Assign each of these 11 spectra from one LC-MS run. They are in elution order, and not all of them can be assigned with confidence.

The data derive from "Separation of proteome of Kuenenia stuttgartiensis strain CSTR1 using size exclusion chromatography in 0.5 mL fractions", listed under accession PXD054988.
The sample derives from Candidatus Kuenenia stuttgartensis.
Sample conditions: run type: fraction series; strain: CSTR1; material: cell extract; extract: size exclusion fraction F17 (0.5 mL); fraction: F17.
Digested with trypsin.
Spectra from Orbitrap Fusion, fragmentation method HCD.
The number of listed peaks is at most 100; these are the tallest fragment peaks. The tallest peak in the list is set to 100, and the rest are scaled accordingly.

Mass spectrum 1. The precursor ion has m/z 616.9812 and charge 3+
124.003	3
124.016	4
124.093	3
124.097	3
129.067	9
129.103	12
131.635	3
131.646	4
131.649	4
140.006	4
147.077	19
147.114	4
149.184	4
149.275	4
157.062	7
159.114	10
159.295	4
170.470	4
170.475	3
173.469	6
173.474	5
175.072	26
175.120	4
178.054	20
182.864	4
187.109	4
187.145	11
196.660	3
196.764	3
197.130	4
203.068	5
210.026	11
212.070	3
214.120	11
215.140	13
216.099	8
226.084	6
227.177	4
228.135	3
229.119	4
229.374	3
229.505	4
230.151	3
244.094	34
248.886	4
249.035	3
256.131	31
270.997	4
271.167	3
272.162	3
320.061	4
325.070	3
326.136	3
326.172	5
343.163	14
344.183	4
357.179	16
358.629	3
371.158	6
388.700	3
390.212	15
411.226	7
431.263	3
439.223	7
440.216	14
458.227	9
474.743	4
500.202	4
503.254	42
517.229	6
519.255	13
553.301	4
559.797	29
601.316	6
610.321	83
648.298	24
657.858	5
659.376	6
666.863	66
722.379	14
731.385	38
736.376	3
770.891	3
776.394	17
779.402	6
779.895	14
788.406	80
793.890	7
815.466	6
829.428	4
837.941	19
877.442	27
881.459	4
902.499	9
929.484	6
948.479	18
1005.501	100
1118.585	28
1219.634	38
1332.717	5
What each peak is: int. GA 129.07, a2+ 147.08, b2-H2O+ 157.06, int. SV-CO 159.11, b2+ 175.07, y1+ 175.12, int. SV 187.11, int. IT-CO 187.15, int. IT-H2O 197.13, int. VN 214.12, int. IT 215.14, int. GGT 216.10, int. NE-H2O 226.08, int. TK 230.15, int. NE 244.09, b3-H2O+ 256.13, int. TIG 272.16, int. EIT-H2O 326.17, int. VNE 343.16, int. EIT 344.18, int. NEI 357.18, b4-NH3+ 371.16, y7++ 388.70, y4+ 390.21, y8++ 439.22, int. NEIT 458.23, y9++ 474.74, b5-NH3+ 500.20, y10++ 503.25, b5+ 517.23, y5+ 519.26, y11++ 559.80, y12-H2O++ 601.32, y12++ 610.32, y6+ 648.30, y13-H2O++ 657.86, y13++ 666.86, y14-H2O++ 722.38, y14++ 731.39, y7+ 776.39, y15-H2O++ 779.40, y15-NH3++ 779.90, y15++ 788.41, y16-NH3++ 829.43, y16++ 837.94, y8+ 877.44, y17++ 881.46, y9+ 948.48, y10+ 1005.50, y11+ 1118.59, y12+ 1219.63, y13+ 1332.72
First choice: SSVNEITIGATKEEGGTR
P(correct): 0.99
Modifications: none
Backbone bonds with an ion: 15 of 17
Cleavage: one end was not made by the enzyme

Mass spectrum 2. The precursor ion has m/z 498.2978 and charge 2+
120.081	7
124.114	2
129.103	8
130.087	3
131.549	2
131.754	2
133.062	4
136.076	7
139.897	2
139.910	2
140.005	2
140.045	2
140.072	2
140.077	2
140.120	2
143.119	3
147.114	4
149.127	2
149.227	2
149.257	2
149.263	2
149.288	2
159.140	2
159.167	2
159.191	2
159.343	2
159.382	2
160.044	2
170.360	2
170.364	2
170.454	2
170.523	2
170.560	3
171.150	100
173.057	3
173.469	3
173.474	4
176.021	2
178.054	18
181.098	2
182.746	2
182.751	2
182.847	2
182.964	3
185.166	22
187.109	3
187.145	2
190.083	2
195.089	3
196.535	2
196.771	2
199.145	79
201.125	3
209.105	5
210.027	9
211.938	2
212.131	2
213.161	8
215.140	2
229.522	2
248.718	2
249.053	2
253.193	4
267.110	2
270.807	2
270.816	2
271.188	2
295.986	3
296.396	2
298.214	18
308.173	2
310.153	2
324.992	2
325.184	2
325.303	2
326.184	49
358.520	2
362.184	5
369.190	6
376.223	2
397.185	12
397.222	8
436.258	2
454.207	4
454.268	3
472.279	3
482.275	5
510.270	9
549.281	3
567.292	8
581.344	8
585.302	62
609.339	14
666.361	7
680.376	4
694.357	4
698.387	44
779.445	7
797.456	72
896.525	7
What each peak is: a2+ 171.15, int. VI-CO 185.17, int. HG 195.09, b2+ 199.15, int. IS 201.13, int. AH 209.11, int. VI 213.16, b3+ 298.21, y3-H2O+ 308.17, int. TAH 310.15, y3+ 326.18, int. STAH 397.19, y4+ 397.22, y6-H2O+ 567.29, y6+ 585.30, y7-H2O+ 680.38, y7+ 698.39, y8-H2O+ 779.45, y8+ 797.46, y9+ 896.53
First choice: VVVISTAHGL
P(correct): 0.99
Modifications: none
Backbone bonds with an ion: 6 of 9
Cleavage: one end was not made by the enzyme

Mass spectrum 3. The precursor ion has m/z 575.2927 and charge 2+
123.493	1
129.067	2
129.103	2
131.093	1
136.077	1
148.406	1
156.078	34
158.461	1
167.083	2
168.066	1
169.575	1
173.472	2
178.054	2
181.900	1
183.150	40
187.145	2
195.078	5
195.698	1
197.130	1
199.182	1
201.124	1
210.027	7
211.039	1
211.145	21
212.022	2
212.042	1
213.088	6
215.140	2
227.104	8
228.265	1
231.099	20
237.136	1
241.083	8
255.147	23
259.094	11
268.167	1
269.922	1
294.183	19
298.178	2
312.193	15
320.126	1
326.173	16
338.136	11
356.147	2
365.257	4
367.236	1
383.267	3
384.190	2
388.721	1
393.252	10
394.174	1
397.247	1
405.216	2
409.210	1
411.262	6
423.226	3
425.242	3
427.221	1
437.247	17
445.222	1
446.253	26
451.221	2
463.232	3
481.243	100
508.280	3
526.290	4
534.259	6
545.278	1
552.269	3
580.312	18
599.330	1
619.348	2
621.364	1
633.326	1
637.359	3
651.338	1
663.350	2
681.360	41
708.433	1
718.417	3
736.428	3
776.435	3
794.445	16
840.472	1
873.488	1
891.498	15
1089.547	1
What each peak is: y1+ 156.08, int. PL-CO 183.15, int. LT-CO 187.15, int. VP 197.13, int. TV 201.12, int. PL 211.15, int. LT 215.14, int. EP 227.10, a2+ 231.10, y2-H2O+ 237.14, b2-H2O+ 241.08, y2+ 255.15, b2+ 259.09, int. PLT-H2O 294.18, int. TVP 298.18, int. PLT 312.19, int. VPE 326.17, b3-H2O+ 338.14, b3+ 356.15, y3+ 384.19, y7-H2O++ 388.72, int. PLTV 411.26, int. VPEV 425.24, int. TVPE 427.22, y8-H2O++ 437.25, y8++ 446.25, b4-H2O+ 451.22, y4-H2O+ 463.23, y4+ 481.24, b5-H2O+ 552.27, y5+ 580.31, int. PLTVPE 637.36, b6-H2O+ 651.34, y6-H2O+ 663.35, y6+ 681.36, y7-H2O+ 776.44, y7+ 794.45, y8-H2O+ 873.49, y8+ 891.50
First choice: EEPLTVPEVH
P(correct): 0.99
Modifications: none
Backbone bonds with an ion: 8 of 9
Cleavage: one end was not made by the enzyme

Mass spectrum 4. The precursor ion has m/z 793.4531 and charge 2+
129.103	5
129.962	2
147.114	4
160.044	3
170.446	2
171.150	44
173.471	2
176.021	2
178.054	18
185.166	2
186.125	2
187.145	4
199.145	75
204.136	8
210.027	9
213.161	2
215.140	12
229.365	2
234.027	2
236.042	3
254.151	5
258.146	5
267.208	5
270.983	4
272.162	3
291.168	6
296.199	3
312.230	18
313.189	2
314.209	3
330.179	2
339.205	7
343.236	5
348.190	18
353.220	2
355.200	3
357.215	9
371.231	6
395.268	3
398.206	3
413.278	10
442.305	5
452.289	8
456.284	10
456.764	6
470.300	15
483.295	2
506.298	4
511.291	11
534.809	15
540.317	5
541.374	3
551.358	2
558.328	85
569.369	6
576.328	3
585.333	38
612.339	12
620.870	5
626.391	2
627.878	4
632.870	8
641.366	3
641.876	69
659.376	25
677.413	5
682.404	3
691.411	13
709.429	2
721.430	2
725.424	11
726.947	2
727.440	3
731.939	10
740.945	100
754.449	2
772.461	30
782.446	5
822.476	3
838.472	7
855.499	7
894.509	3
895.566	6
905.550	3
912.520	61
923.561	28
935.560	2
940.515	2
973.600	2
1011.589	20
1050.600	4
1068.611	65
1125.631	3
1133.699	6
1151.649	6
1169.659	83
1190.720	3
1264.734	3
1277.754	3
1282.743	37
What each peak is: no assignments
First choice: no peptide assigned

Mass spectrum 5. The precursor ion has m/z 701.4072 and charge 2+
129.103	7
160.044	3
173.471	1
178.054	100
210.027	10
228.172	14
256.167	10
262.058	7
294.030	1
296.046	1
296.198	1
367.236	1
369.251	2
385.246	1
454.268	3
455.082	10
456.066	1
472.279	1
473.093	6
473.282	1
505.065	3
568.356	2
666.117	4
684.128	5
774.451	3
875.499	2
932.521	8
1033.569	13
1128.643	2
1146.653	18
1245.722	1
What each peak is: a1+ 129.10, a2+ 228.17, b2+ 256.17, b3+ 369.25, y8+ 774.45, y9+ 875.50, y10+ 932.52, y11+ 1033.57, y12-H2O+ 1128.64, y12+ 1146.65, y13+ 1245.72
First choice: [+57.0215]-VVITGTGAITSLGR
P(correct): 0.35

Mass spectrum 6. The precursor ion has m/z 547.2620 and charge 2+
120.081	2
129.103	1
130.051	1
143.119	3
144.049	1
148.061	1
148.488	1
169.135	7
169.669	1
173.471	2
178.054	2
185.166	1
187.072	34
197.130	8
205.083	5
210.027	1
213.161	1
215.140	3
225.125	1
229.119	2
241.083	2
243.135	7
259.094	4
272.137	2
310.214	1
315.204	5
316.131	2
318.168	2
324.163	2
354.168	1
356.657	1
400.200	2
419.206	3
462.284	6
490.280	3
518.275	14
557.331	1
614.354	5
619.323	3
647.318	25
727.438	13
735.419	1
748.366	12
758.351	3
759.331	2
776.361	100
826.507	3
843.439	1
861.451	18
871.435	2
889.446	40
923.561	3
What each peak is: F immonium 120.08, y2-H2O+ 187.07, y2+ 205.08, int. EL-CO 215.14, int. EL-H2O 225.13, int. VE 229.12, int. EE-H2O 241.08, int. EL 243.14, int. EE 259.09, b2+ 272.14, y3+ 318.17, b5++ 324.16, b3+ 419.21, a4+ 490.28, b4+ 518.28, a5+ 619.32, b5+ 647.32, a6+ 748.37, b6-H2O+ 758.35, b6-NH3+ 759.33, b6+ 776.36, a7+ 861.45, b7-H2O+ 871.44, b7+ 889.45
First choice: RDFVEELEG
P(correct): 0.99
Modifications: none
Backbone bonds with an ion: 6 of 8
Cleavage: one end was not made by the enzyme

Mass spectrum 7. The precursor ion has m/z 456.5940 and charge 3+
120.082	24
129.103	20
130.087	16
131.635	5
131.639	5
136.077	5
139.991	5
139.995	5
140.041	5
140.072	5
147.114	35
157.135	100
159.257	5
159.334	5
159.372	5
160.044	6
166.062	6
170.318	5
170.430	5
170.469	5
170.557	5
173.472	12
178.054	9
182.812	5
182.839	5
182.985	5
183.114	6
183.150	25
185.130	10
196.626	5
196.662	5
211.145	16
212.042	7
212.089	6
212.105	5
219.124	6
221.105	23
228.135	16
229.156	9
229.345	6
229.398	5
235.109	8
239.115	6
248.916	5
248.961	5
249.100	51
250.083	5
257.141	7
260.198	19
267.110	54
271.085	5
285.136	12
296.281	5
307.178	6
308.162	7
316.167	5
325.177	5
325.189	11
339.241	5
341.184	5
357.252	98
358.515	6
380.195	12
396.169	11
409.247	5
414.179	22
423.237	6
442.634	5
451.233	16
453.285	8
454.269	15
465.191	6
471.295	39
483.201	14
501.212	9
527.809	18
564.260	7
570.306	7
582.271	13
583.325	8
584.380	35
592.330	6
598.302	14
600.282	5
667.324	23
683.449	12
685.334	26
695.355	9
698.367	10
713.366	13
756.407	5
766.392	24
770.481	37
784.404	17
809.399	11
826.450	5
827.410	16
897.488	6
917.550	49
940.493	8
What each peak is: F immonium 120.08, y1-H2O+ 129.10, y1-NH3+ 130.09, y1+ 147.11, a2+ 157.14, int. PL-CO 183.15, b2+ 185.13, int. PL 211.15, int. NP 212.11, int. LN 228.14, int. FS 235.11, int. EH-CO 239.12, int. EH-H2O 249.10, int. HF-CO 257.14, y2+ 260.20, int. EH 267.11, int. HF 285.14, int. LNP 325.19, y3-H2O+ 339.24, y3+ 357.25, int. IEH 380.20, int. EHF-H2O 396.17, int. EHF 414.18, a4+ 423.24, b4+ 451.23, y4-H2O+ 453.29, y4-NH3+ 454.27, y4+ 471.30, int. EHFS 501.21, y9++ 527.81, a5+ 570.31, y10-H2O++ 583.33, y5+ 584.38, y10++ 592.33, b5+ 598.30, b6-H2O+ 667.32, y6+ 683.45, b6+ 685.33, a7+ 756.41, b7-H2O+ 766.39, y7+ 770.48, b7+ 784.40, b8+ 897.49, y8+ 917.55
First choice: AIEHFSVLNPLK
P(correct): 0.99
Modifications: none
Backbone bonds with an ion: 10 of 11
Cleavage: one end was not made by the enzyme

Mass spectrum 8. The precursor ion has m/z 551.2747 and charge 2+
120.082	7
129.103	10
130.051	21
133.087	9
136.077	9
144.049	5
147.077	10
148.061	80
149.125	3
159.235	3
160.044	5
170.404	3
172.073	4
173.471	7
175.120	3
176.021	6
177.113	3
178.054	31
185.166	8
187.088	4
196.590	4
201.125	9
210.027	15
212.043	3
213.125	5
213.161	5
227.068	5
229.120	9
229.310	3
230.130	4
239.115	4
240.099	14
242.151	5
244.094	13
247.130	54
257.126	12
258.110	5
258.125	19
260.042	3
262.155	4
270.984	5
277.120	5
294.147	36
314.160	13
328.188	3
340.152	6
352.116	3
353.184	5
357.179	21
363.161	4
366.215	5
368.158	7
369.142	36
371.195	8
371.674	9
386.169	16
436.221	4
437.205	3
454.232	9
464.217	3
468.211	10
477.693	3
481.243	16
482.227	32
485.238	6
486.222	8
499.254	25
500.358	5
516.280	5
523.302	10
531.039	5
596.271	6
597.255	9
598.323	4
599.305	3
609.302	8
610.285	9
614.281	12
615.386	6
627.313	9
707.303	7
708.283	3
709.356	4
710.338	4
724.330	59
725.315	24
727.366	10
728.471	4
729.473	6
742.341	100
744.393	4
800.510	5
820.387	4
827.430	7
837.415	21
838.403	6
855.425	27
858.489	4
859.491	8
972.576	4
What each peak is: y1-H2O+ 130.05, y1+ 148.06, int. LV-CO 185.17, int. LV 213.16, y2-H2O+ 229.12, b2-H2O+ 239.12, b2-NH3+ 240.10, int. LQ 242.15, int. QD 244.09, y2+ 247.13, b2+ 257.13, int. QE 258.11, int. DLV 328.19, int. QEL-H2O 353.18, int. LQD 357.18, b3-H2O+ 368.16, b3-NH3+ 369.14, int. QEL 371.20, b3+ 386.17, b4-H2O+ 481.24, b4-NH3+ 482.23, int. ELQD 486.22, b4+ 499.25, b5-H2O+ 609.30, b5-NH3+ 610.29, b5+ 627.31, b6-H2O+ 724.33, b6-NH3+ 725.32, b6+ 742.34, a7+ 827.43, b7-H2O+ 837.42, b7-NH3+ 838.40, b7+ 855.43
First choice: QQELQDLVE
P(correct): 0.99
Modifications: none
Backbone bonds with an ion: 7 of 8
Cleavage: one end was not made by the enzyme

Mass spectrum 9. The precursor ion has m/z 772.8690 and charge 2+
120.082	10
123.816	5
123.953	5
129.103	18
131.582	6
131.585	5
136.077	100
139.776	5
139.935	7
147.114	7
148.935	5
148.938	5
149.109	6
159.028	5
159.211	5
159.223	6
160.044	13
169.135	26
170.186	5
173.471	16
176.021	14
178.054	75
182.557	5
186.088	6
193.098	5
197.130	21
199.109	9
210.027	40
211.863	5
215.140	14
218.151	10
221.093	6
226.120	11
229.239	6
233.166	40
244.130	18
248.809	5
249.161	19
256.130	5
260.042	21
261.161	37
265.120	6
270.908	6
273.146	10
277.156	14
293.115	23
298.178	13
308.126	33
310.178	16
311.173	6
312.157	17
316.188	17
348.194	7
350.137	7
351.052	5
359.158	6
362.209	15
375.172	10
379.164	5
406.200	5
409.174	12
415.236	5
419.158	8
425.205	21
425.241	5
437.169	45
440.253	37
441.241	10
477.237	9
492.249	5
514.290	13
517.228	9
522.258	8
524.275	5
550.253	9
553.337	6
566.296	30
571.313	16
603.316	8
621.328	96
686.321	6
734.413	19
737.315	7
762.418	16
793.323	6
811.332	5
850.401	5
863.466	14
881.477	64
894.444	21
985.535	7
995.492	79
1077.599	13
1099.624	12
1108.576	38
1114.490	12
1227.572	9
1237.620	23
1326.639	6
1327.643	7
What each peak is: Y immonium 136.08, b3+ 308.13, y2+ 310.18, int. PVD 312.16, int. GYE 350.14, int. ITC[+57.0215] 375.17, int. YEI 406.20, a4+ 409.17, b4-H2O+ 419.16, y3+ 425.21, int. LPVD 425.24, b4+ 437.17, int. PVDK 440.25, a5+ 522.26, y4+ 524.28, b5+ 550.25, y5-H2O+ 603.32, y5+ 621.33, y6+ 734.41, b7-H2O+ 793.32, b7+ 811.33, y7+ 894.44, y8+ 995.49, y9+ 1108.58, y10+ 1237.62
First choice: SGYEITC[+57.0215]LPVDKY
P(correct): 0.99
Modifications: carbamidomethylation on C7
Backbone bonds with an ion: 9 of 12
Cleavage: one end was not made by the enzyme

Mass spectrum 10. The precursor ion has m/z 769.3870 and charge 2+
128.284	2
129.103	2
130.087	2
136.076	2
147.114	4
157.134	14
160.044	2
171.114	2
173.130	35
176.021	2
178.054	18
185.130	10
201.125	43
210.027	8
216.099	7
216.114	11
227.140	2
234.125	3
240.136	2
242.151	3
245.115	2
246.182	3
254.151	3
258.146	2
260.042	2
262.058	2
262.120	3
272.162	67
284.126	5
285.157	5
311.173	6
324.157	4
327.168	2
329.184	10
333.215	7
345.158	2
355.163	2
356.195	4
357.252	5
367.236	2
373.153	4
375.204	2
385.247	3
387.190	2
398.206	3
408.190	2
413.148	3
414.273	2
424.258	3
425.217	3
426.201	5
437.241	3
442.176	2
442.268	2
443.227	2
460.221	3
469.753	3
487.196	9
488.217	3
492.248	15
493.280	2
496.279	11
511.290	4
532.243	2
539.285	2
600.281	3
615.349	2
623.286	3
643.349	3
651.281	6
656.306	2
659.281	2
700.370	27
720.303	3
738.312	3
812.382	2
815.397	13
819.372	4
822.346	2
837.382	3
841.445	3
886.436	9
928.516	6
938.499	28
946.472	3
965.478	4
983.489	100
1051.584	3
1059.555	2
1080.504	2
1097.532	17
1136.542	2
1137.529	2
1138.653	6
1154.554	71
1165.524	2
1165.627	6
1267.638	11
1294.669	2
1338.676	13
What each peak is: a1+ 216.11, a2+ 345.16, b2+ 373.15, y8++ 469.75, b3+ 487.20, b4+ 600.28, y5+ 615.35, y7+ 841.45, y8+ 938.50, y9+ 1051.58, y10+ 1165.63, y11+ 1294.67
First choice: [+57.0215]-WENLPPELTPER
P(correct): 0.40

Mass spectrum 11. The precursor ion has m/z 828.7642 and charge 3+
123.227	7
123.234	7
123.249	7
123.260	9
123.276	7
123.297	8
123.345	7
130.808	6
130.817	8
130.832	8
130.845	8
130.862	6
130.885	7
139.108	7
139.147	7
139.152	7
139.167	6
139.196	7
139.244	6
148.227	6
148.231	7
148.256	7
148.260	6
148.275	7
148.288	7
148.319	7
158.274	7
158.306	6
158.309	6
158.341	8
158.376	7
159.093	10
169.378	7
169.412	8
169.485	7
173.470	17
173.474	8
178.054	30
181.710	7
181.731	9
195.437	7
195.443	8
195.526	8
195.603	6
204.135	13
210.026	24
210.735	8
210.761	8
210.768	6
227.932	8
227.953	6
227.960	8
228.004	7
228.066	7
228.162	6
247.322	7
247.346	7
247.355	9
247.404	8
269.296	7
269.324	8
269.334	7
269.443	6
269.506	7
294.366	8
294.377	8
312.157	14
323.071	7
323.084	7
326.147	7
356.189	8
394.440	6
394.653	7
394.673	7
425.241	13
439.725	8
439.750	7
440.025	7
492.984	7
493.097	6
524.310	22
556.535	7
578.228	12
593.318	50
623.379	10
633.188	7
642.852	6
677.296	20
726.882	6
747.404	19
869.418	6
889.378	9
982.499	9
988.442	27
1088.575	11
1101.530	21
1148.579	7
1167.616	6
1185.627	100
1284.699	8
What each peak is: W immonium 159.09, y2+ 204.14, int. VPD 312.16, int. PGGN 326.15, int. PDVI 425.24, int. PDVIV 524.31, b4+ 578.23, y13++ 593.32, int. PDVIVV 623.38, y14++ 642.85, b5+ 677.30, y8+ 747.40, b7+ 889.38, b8+ 988.44, y12+ 1088.58, b9+ 1101.53, y13-H2O+ 1167.62, y13+ 1185.63, y14+ 1284.70
First choice: FDWEVPDVIVVPGGNLGNTSAIGK
P(correct): 0.90
Modifications: none
Backbone bonds with an ion: 10 of 23
Cleavage: one end was not made by the enzyme